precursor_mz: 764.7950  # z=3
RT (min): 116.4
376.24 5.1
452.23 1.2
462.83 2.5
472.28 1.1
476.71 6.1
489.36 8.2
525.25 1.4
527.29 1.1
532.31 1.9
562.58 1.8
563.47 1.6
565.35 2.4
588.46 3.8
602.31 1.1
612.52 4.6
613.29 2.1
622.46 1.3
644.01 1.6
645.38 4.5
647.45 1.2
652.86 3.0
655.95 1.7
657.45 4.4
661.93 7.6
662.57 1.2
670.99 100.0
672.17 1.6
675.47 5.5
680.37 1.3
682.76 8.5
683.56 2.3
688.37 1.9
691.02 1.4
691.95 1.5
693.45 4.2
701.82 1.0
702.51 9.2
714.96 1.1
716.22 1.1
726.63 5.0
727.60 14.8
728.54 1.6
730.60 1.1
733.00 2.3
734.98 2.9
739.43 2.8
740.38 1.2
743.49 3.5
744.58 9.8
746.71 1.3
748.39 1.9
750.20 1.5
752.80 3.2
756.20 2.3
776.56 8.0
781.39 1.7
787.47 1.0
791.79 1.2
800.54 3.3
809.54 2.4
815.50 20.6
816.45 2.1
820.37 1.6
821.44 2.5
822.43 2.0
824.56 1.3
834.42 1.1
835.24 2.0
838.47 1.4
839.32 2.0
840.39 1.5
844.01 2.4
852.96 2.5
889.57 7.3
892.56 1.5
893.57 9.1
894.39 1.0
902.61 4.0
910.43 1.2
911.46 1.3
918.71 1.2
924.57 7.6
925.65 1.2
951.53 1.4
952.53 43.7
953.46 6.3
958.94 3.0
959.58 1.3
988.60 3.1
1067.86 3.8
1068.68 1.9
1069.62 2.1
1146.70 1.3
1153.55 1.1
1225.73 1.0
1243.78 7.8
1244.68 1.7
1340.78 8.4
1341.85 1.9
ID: [TMT6plex]-SSQLVAHPPGTVITSVIK[TMT6plex] [firm]
Modified residues: a TMT 6/10/11-plex tag on the N-terminus and a TMT 6/10/11-plex tag on K18 | Molecular formula: C98[13C]8H180N24[15N]2O29 | Theoretical neutral mass: 2291.3619 Da | Precursor error: +0.6 ppm | Species: Homo sapiens | Measured neutral mass: 2291.363 Da | Residues whose order the peaks leave open: S1-L4, P9-T11, I17-K18
Peak annotations: y2 at 489.36; y3 at 588.46; y4 at 675.47; y5 at 776.56; y6 at 889.57; y10 at 1243.78; y11 at 1340.78; y11²⁺ at 670.99; y12²⁺ at 739.43; b4 at 645.38; b5 at 744.58; b6 at 815.50; b7 at 952.53; b11²⁺ at 652.86; b12²⁺ at 702.51; b14²⁺ at 809.54; b15²⁺ at 852.96; b16²⁺ at 902.61; y4-H2O at 657.45; y11-H2O²⁺ at 661.93; b15-H2O²⁺ at 844.01; b16-H2O²⁺ at 893.57; a7 at 924.57; b6 M+1 at 816.45; b7 M+1 at 953.46; y10 M+1 at 1244.68; y11 M+1 at 1341.85

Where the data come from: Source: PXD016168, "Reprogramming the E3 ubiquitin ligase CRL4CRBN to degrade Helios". Origin (species): Homo sapiens. Sample details: run type: fraction series; strain: Jurkat; material: cells; health: T-cell acute lymphoblastic leukemia cell line; time: 4 hours; tmt channels: vehicle (DMSO) x3, ALV1 1 µM, ALV2 1 µM; fraction: 3. The proteins underwent trypsin digestion. Fragmentation by CID; spectra measured on Orbitrap Fusion Lumos. Low-resolution MS/MS; allow 0.5 m/z on fragment masses.